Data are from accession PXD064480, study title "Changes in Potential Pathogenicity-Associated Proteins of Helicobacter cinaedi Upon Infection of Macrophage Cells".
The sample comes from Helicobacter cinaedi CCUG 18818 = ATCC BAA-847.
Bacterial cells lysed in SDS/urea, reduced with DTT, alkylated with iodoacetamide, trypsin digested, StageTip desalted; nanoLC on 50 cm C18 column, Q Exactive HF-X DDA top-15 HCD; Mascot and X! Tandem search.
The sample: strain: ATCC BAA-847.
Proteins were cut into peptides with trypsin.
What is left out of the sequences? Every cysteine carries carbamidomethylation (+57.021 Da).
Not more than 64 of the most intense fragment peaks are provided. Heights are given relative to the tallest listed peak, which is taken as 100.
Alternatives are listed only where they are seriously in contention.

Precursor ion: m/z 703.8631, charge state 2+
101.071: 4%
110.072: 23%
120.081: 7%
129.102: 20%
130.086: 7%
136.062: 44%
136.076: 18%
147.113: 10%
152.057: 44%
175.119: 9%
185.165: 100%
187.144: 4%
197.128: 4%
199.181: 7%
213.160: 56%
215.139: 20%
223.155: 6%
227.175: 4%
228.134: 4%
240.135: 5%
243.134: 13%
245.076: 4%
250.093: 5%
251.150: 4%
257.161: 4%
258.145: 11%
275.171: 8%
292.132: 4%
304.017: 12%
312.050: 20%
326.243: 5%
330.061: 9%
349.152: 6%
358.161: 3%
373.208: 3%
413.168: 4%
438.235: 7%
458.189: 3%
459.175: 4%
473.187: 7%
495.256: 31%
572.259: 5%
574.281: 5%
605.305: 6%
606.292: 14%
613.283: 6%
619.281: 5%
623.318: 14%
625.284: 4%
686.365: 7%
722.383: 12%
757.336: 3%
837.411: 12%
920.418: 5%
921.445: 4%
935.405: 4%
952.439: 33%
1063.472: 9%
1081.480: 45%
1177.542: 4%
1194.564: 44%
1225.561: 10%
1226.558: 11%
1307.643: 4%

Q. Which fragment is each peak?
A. 147.113 -> y1 +K, 275.171 -> y2 +Q, 438.235 -> y3 +Y, 495.256 -> y4 +G, 623.318 -> y5 +Q, 722.383 -> y6 +V, 837.411 -> y7 +D, 952.439 -> y8 +D, 1081.480 -> y9 +E, 1194.564 -> y10 +I, 1307.643 -> y11 +I, 213.160 -> b2 +VI, 326.243 -> b3 +I, 129.102 -> y1-H2O, 130.086 -> y1-NH3, 257.161 -> y2-H2O, 258.145 -> y2-NH3, 606.292 -> y5-NH3, 935.405 -> y8-NH3, 1063.472 -> y9-H2O, 1177.542 -> y10-NH3, 185.165 -> a2, 199.181 -> internal II-CO, 215.139 -> internal IE-CO, 227.175 -> internal II, 228.134 -> internal VQ, 243.134 -> internal IE, 245.076 -> internal ED, 292.132 -> internal YQ, 349.152 -> internal QGY, 358.161 -> internal IED, 458.189 -> internal DDVQ, 459.175 -> internal EDDV, 473.187 -> internal IEDD, 101.071 -> imm. Q, 136.076 -> imm. Y

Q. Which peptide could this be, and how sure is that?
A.
1. VIIEDDVQGYQK (0.99)

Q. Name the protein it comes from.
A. Ankyrin repeat protein (HCBAA847_0199, A0AAI8QG95), residues 78 to 89.